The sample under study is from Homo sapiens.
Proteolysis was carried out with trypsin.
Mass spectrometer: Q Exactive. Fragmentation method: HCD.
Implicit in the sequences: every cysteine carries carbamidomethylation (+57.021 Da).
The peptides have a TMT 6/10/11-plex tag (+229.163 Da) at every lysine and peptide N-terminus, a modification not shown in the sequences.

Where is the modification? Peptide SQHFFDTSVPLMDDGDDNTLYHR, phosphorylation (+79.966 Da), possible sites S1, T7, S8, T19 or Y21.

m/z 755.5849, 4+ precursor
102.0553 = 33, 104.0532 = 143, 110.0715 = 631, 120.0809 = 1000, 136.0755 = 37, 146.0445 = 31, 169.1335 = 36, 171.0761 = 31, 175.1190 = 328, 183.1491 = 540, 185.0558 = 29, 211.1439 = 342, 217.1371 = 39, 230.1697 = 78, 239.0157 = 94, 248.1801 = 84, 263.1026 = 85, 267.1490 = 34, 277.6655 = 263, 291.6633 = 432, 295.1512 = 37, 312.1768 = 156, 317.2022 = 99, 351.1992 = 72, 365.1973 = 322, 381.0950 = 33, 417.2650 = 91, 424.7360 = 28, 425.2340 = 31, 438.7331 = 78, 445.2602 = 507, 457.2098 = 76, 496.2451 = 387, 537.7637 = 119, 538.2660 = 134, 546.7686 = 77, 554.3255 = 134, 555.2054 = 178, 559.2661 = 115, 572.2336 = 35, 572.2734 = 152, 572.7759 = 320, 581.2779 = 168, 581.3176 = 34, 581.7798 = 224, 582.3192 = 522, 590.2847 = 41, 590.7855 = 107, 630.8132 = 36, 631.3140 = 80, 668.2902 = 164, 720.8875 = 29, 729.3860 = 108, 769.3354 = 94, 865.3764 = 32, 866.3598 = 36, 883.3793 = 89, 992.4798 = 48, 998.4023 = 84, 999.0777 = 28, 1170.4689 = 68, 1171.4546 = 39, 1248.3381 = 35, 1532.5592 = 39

The site is Y21: SQHFFDTSVPLMDDGDDNTLY[+79.9663]HR. Supporting ion data: y_3 at 555.2054 and y_4 at 668.2902. Fit: Y21, not T19. The observation of y_3 at 555.2054, y_4 at 668.2902 and y_5 at 769.3354 is consistent with Y21 and inconsistent with S8. On the basis of y_3 at 555.2054, y_4 at 668.2902 and y_5 at 769.3354, the site that fits is Y21, not T7.

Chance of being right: 99%
Peak identities: 104.0532 -> Imm-M | 110.0715 -> Imm-H | 120.0809 -> Imm-F | 136.0755 -> Imm-Y | 175.1190 -> y_1 | 183.1491 -> internal-PL-CO | 211.1439 -> internal-PL | 230.1697 -> tag ion | 263.1026 -> internal-FD | 291.6633 -> b_3²⁺ | 295.1512 -> y_2-NH3 | 312.1768 -> y_2 | 317.2022 -> b_1 | 365.1973 -> b_4²⁺ | 381.0950 -> internal-Y[+79.9663]H | 417.2650 -> a_2 | 438.7331 -> b_5²⁺ | 445.2602 -> b_2 | 457.2098 -> internal-PLMD | 496.2451 -> b_6²⁺ | 537.7637 -> b_7-H2O²⁺ | 538.2660 -> b_7-H2O²⁺+i | 546.7686 -> b_7²⁺ | 554.3255 -> a_3 | 555.2054 -> y_3 | 572.2336 -> internal-PLMDD | 581.2779 -> b_8-H2O²⁺ | 581.7798 -> b_8-H2O²⁺+i | 582.3192 -> b_3 | 590.2847 -> b_8²⁺ | 630.8132 -> b_9-H2O²⁺ | 668.2902 -> y_4 | 729.3860 -> b_4 | 769.3354 -> y_5 | 865.3764 -> y_6-H2O | 866.3598 -> y_6-NH3 | 883.3793 -> y_6 | 998.4023 -> y_7